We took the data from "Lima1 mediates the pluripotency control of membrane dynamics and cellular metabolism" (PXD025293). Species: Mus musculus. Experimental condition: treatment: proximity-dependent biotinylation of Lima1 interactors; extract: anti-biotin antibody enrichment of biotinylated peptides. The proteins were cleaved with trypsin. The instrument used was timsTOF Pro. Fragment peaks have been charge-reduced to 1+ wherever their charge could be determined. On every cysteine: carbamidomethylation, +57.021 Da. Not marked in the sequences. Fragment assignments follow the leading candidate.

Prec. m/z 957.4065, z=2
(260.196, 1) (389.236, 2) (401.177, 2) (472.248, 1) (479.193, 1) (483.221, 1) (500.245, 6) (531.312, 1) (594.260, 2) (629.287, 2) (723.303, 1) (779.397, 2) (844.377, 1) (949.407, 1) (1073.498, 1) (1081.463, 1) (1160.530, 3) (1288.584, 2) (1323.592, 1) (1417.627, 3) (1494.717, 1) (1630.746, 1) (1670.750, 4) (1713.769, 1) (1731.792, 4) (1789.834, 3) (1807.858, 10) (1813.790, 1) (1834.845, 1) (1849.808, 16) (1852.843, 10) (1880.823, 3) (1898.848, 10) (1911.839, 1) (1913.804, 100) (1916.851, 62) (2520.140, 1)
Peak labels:
1913.804	precursor+
Possible identities:
1. HM(+15.99)SEFM(+15.99)ECNLDELVK - 60%